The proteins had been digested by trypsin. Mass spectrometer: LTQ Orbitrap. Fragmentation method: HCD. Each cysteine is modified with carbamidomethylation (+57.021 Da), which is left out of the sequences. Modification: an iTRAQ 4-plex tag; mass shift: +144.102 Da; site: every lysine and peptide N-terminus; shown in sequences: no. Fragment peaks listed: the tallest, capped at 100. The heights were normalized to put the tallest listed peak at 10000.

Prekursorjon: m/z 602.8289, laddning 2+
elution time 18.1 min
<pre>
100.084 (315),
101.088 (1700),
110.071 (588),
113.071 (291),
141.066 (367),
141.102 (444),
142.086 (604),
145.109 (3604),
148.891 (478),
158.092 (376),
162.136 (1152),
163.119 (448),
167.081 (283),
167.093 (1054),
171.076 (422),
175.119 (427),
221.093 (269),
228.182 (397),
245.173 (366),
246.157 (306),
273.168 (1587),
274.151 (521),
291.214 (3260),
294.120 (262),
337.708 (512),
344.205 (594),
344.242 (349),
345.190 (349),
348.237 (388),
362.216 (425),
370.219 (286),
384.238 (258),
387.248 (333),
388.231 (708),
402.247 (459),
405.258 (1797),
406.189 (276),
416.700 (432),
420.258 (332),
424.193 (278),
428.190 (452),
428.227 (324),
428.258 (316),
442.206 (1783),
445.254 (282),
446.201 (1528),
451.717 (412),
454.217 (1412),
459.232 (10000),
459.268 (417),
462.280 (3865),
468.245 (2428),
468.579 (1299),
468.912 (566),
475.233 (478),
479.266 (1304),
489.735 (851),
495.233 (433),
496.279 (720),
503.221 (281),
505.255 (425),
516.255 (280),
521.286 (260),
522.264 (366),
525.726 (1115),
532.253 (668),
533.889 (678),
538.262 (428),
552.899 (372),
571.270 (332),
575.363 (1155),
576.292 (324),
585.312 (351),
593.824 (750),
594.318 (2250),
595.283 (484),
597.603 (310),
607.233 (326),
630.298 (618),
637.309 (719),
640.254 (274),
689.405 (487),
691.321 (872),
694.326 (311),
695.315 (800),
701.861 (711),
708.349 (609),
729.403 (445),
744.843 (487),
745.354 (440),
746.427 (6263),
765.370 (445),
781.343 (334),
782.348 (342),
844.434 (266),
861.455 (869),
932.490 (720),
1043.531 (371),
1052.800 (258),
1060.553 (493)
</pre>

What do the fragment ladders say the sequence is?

Neutral precursor mass: 1203.643 Da, from m/z 602.8289 at charge 2+.

Reading the y ions from the C-terminus, with water plus a proton (19.018) as the start:
y1 291.214: +272.196 = K(+144.10)
y2 405.258: +114.044 = N
y3 462.280: +57.022 = G
y4 575.363: +113.083 = L/I
y5 689.405: +114.042 = N
y6 746.427: +57.022 = G
y7 861.455: +115.028 = a mass that would fit D
y8 932.490: +71.035 = A
What remains between the final y ion and the whole peptide (MH+)? 272.16 = Q with the terminal +144.10

b series | from N-terminus | start H+ (1.007):
b1 273.168: +272.161 = Q with the terminal +144.10
b2 344.205: +71.037 = A
b3 459.232: +115.027 = a mass that would fit D
b4 516.255: +57.023 = G
b5 630.298: +114.043 = N

Combined: QA(115.027 Da)GNLGNK. These steps give only the mass of each gap. Leu and Ile weigh the same, so both are written L.

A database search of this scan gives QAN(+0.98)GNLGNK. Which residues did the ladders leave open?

Gap 115.027 -> N(+0.98) (115.027)
Total: 1203.645 Da calculated, 1203.643 Da from the precursor.

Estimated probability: 99%
Explained peaks:
  145.109 tag ion
  245.173 a(1)
  273.168 b(1)
  291.214 y(1)
  344.205 b(2)
  387.248 y(2)-18
  388.231 y(2)-17
  405.258 y(2)
  442.206 b(3)-17
  445.254 y(3)-17
  459.232 b(3)
  462.280 y(3)
  516.255 b(4)
  575.363 y(4)
  593.824 parent-18^2
  594.318 parent-17^2
  630.298 b(5)
  689.405 y(5)
  729.403 y(6)-17
  746.427 y(6)
  844.434 y(7)-17
  861.455 y(7)
  932.490 y(8)